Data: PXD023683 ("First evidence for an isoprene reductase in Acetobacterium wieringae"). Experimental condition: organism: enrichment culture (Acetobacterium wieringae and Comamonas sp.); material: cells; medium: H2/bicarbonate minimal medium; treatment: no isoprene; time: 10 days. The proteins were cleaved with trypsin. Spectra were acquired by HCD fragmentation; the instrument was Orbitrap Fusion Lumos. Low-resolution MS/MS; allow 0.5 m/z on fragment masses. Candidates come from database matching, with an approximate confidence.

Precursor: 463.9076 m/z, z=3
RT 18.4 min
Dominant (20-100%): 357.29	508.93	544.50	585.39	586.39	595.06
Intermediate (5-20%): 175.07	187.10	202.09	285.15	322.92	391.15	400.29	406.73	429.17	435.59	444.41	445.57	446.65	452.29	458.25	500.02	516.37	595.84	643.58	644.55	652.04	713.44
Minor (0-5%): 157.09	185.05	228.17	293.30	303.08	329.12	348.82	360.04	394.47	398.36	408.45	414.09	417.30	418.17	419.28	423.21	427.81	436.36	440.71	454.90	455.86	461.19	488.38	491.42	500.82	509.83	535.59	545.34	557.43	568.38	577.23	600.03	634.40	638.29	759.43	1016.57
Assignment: SNTAEQDKVNKR
Confidence in the match: 0.99
Could also be: nothing close
Elemental formula: C55H96N20O22
Precursor mass error: +0.1 ppm
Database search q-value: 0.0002
Order not fixed by the main ion series: T3-A4, D7-K8, N10-K11
Annotation:
- y_1, 175.07
- b_2-NH3, 185.05
- b_2, 202.09
- b_4-NH3 or y_9-H2O^3, 357.29
- y_3, 417.30
- y_7^2, 444.41
- precursor-H2O^3, 458.25
- y_8-H2O^2, 500.02
- y_8^2, 508.93
- y_4, 516.37
- y_9^2 or b_10^2, 544.50
- y_10^2, 595.06
- y_11^2, 652.04
- y_6, 759.43
- y_8, 1016.57